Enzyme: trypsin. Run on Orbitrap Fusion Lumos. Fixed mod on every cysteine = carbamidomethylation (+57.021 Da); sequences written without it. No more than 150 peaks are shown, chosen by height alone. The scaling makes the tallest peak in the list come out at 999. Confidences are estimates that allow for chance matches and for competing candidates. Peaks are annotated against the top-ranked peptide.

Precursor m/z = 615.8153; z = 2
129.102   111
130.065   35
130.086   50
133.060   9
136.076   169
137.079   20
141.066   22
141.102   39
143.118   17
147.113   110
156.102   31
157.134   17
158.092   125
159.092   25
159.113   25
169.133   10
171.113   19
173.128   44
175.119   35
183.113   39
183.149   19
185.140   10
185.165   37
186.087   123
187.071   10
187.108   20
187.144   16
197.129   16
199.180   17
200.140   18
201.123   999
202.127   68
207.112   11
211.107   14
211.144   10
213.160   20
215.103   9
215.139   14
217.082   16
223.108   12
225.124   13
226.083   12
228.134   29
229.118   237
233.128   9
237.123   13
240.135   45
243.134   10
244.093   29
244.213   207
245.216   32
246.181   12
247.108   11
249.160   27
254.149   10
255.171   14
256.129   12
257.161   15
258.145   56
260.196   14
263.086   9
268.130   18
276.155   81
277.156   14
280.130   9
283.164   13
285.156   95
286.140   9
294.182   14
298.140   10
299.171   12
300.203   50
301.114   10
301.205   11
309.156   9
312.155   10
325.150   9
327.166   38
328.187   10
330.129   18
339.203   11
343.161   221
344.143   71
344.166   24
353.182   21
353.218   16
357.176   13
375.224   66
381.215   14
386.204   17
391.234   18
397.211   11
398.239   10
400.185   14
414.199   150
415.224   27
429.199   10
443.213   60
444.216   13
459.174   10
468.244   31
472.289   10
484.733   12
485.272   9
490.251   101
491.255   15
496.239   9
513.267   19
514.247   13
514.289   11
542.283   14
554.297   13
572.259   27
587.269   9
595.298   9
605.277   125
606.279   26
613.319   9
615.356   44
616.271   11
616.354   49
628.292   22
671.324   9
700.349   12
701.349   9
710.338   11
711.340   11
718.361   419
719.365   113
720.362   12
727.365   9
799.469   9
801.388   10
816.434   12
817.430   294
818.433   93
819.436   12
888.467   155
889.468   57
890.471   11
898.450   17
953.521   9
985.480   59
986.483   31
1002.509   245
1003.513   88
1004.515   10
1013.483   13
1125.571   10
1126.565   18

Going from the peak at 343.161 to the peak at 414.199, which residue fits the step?
The residue matching the gap of 71.038 is alanine (A), residue mass 71.037.

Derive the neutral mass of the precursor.
By the relation M = (m/z − 1.00728) × 2, M is 1229.616 Da.

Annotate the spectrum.
129.102 is y1-H2O | 130.086 is y1-NH3 | 143.118 is AV-CO internal | 147.113 is y1 | 158.092 is NA-CO internal | 171.113 is AV internal | 185.165 is VL-CO internal | 186.087 is NA internal | 187.108 is DV-CO internal | 200.140 is IN-CO internal | 201.123 is a2 | 202.127 is a2 isotope | 211.107 is b2-H2O | 213.160 is VL internal | 215.103 is DV internal | 228.134 is IN internal | 229.118 is b2 | 258.145 is y2-H2O | 276.155 is y2 | 277.156 is y2 isotope | 285.156 is NAV internal | 299.171 is INA internal | 325.150 is b3-H2O | 328.187 is VLD internal | 330.129 is DDV internal | 343.161 is b3 | 344.143 is LDD internal | 344.166 is b3 isotope | 375.224 is y3 | 386.204 is a4 | 398.239 is INAV internal | 414.199 is b4 | 443.213 is VLDD internal | 444.216 is VLDD internal isotope | 459.174 is DDVE internal | 485.272 is a5 | 490.251 is y4 | 491.255 is y4 isotope | 496.239 is b5-NH3 | 513.267 is b5 | 587.269 is y5-H2O | 605.277 is y5 | 606.279 is y5 isotope | 700.349 is y6-H2O | 701.349 is y6-H2O isotope | 718.361 is y6 | 719.365 is y6 isotope | 720.362 is y6 2nd isotope | 817.430 is y7 | 818.433 is y7 isotope | 819.436 is y7 2nd isotope | 888.467 is y8 | 889.468 is y8 isotope | 890.471 is y8 2nd isotope | 985.480 is y9-NH3 | 986.483 is y9-NH3 isotope | 1002.509 is y9 | 1003.513 is y9 isotope | 1004.515 is y9 2nd isotope

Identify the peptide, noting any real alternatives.
DINAVLDDVEK (prob. 99%)

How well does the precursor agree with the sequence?
Compared with the calculated m/z (615.8142), the error amounts to +1.7 ppm.